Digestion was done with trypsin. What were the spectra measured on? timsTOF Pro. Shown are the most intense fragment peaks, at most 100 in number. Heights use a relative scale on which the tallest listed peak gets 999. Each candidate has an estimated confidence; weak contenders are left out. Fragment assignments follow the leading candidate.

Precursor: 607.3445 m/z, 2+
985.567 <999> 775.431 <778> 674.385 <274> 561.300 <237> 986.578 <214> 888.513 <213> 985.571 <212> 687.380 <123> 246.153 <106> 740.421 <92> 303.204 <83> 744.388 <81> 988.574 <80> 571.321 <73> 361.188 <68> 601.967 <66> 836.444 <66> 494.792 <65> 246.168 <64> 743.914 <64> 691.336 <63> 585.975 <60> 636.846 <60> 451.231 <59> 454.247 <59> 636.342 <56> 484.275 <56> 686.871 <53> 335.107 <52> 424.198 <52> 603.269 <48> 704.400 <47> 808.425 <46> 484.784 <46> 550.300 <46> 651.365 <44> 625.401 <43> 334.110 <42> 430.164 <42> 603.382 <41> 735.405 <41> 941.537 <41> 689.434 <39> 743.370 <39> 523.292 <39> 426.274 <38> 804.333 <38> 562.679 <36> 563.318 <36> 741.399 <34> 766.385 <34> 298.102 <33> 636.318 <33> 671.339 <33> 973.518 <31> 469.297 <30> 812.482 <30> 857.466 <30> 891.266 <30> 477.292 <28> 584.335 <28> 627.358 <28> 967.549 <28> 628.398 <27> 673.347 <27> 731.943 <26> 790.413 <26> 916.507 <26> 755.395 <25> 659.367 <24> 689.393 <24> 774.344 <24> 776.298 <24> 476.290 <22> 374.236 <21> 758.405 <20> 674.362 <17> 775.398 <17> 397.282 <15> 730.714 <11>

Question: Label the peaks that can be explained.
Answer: y2 +AR at 246.153; y3 +D at 361.188; y5 +SL at 561.300; y6 +L at 674.385; y7 +T at 775.431; y8 +I at 888.513; y9 +P at 985.567; b7 at 740.421; y7-NH3 at 758.405; y9-H2O at 967.549; y9+i at 986.578

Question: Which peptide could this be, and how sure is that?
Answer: EVPITLSLDAR
Conf.: 0.99

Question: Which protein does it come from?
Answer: Outer membrane protein beta-barrel domain-containing protein (SAMN05444388_10248, A0A1M5ICY0), residues 130 to 140; it is shared, with other genes numbering 1.

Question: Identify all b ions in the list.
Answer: b7.

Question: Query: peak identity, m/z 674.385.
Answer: m/z 674.385 is due to y6, that is, the last 6 residues (LSLDAR), charge 1+.